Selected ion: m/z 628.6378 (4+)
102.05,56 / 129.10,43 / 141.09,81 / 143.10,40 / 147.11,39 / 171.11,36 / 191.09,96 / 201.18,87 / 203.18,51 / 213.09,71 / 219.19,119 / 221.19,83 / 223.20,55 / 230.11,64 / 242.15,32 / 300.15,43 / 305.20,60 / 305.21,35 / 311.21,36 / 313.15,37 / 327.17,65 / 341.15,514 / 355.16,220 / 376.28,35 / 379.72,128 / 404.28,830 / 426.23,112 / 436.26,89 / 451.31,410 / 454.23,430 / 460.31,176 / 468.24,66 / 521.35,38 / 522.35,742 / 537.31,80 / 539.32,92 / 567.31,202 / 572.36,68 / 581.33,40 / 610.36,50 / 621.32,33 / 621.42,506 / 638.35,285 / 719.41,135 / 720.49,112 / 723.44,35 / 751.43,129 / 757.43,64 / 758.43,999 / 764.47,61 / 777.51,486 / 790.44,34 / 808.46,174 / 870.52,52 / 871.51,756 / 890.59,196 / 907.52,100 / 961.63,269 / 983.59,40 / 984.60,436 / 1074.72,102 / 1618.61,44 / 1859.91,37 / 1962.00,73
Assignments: y1 451.31, y2 522.35, y3 621.42, y3 2+ 311.21, y4 720.49, y5 777.51, y6 890.59, y7 961.63, y8 1074.72, y12 2+ 764.47, b1 404.28, b3 572.36, b5 758.43, b6 871.51, b7 984.60, a1 376.28, int LG 171.11, int PD 213.09, int QL 242.15, int GEL 300.15, int PDQ 341.15, int PAGE 355.16, int LPDQ 454.23, int PAGEL 468.24, int PDQLI 567.31, int PAGELL 581.33, int PDQLIA 638.35, imm. E 102.05, cleaved tag 305.21
Possible identities:
1. [iTRAQ8plex]-VPAGELLPDQLIALGVVAK[iTRAQ8plex] 99%
Modifications: an iTRAQ 8-plex tag on the N-terminus and an iTRAQ 8-plex tag on K19
Elemental formula: C102[13C]14H199N27[15N]2O31
Theoretical neutral mass: 2510.5297 Da
Error: -3.0 ppm
Precursor neutral mass: 2510.522 Da

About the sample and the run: Derived from Phaeodactylum tricornutum. Recorded for this sample: material: cells; fraction: fraction 3. MS instrument: LTQ Orbitrap Velos.